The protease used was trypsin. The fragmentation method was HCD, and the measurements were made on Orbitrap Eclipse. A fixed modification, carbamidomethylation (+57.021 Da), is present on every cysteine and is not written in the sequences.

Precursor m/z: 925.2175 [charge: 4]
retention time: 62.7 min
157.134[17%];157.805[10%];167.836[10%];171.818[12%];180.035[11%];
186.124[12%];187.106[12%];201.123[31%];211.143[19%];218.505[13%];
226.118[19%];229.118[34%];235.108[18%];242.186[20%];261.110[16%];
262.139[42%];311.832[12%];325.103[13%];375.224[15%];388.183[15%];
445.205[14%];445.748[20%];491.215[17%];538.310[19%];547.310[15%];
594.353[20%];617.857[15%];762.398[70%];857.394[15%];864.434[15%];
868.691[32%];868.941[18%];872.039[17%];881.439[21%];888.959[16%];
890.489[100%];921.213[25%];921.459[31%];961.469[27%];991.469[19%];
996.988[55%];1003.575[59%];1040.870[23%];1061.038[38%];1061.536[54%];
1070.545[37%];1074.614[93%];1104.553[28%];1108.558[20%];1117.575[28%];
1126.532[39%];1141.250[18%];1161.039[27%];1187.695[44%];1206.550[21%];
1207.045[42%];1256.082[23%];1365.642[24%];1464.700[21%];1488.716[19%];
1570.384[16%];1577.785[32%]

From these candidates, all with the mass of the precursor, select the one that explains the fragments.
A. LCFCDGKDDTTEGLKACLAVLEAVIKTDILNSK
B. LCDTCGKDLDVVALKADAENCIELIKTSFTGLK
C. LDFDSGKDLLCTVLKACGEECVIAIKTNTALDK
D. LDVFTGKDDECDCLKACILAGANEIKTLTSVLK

C.

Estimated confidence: confident
Annotation: 186.124 = internal GK, 201.123 = a2, 229.118 = b2, 242.186 = internal LK, 262.139 = y2, 375.224 = y3, 388.183 = internal DSGK, 445.748 = y8++, 491.215 = b4, 547.310 = y5, 594.353 = y11++, 762.398 = y7, 888.959 = b16++, 890.489 = y8, 961.469 = y17++, 991.469 = b9, 996.988 = y18++, 1003.575 = y9, 1040.870 = y28+++, 1061.038 = y19++, 1061.536 = y19++ iso1, 1074.614 = y10, 1104.553 = b10, 1108.558 = b30+++, 1117.575 = y20++, 1126.532 = b20++, 1187.695 = y11, 1206.550 = b21++, 1207.045 = b21++ iso1, 1256.082 = b22++, 1365.642 = b12, 1464.700 = b13, 1577.785 = b14